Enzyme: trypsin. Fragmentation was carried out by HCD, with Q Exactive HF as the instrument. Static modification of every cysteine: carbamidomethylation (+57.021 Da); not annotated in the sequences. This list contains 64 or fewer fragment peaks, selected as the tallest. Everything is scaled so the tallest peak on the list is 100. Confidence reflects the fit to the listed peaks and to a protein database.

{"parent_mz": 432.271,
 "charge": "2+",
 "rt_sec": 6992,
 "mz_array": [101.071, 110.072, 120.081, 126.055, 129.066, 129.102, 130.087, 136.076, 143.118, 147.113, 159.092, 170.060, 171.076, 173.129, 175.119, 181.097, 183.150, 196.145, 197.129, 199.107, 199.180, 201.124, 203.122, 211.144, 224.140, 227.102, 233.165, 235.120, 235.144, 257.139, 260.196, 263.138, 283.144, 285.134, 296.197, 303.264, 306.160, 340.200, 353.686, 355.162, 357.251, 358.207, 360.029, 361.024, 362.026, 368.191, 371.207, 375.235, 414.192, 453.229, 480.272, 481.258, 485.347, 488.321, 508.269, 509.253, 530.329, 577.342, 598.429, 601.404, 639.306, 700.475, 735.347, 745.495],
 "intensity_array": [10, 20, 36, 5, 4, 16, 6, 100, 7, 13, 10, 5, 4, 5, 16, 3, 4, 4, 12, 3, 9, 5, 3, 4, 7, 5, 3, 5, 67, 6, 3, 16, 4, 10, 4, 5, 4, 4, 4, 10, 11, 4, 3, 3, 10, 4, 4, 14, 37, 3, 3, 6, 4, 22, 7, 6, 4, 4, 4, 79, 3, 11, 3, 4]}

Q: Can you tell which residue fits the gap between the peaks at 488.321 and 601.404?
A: The residue matching the gap of 113.083 is leucine or isoleucine (L/I), residue mass 113.084.

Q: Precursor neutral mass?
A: 862.527 Da, where the mass equals 2 times (m/z − 1.00728).

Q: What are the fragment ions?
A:
175.119 y(1) +R
375.235 y(3) +SI
488.321 y(4) +L
601.404 y(5) +L
700.475 y(6) +V
263.138 b(2) +YV
235.144 a(2)
173.129 internal-LS-CO
201.124 internal-LS
136.076 imm Y

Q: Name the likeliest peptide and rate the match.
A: YVLLSIR (secure)

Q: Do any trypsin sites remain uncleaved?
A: The peptide contains none.